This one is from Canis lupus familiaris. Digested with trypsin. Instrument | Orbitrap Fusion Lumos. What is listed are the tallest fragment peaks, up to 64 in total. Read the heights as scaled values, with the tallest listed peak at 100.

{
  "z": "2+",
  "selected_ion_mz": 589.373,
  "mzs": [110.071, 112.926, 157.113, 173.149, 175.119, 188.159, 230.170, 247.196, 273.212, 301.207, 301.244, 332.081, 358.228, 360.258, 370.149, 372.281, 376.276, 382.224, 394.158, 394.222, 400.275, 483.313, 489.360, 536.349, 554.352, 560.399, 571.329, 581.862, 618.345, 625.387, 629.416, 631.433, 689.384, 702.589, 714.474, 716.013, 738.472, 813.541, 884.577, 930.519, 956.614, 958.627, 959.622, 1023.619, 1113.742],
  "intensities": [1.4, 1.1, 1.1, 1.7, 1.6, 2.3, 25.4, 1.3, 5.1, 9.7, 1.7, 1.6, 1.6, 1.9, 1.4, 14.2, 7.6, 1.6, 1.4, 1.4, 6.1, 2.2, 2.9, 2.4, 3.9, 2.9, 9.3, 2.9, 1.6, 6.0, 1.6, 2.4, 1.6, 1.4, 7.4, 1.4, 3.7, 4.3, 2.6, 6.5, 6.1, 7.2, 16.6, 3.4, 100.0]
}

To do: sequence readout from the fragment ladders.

With m/z 589.373 and charge 2+, the precursor has a neutral mass of 1176.731 Da.

y series from the C-terminal end, starting value H2O + H+ (19.018):
y1 376.276: +357.258 = K(+229.16)
y2 489.360: +113.084 = L/I
y3 560.399: +71.039 = A
y4 631.433: +71.034 = A
What is left from the last y ion to MH+: 546.31 = a gap, not read here

From a start of one proton (1.007), the b ions read from the N-terminal end:
b1 301.207: +300.200 = A with the terminal +229.16
b2 400.275: +99.068 = V
b4 618.345: +218.070 = possibly A + M(+15.99), or M + S (order not shown)
b5 689.384: +71.039 = A
Taking water and the last b ion from MH+ leaves 470.34 = possibly K(+229.16) + L/I (order not shown)

Given the precursor mass, the b ion at 400.275 and the y ion at 631.433 break bonds that are 147.04 apart: M(+15.99)

Matched peptide: (+229.16)-AVM(+15.99)AAIK(+229.16). Calculated mass: 1176.731 Da. The mass differences alone cannot distinguish L from I.

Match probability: 0.99
Peak labels:
* 230.170 = tag ion
* 273.212 = a1
* 301.207 = b1
* 372.281 = a2
* 376.276 = y1
* 400.275 = b2
* 483.313 = b3-CH4SO
* 489.360 = y2
* 554.352 = b4-CH4SO
* 560.399 = y3
* 618.345 = b4
* 625.387 = b5-CH4SO
* 631.433 = y4
* 689.384 = b5
* 714.474 = y5-CH4SO
* 738.472 = b6-CH4SO
* 813.541 = y6-CH4SO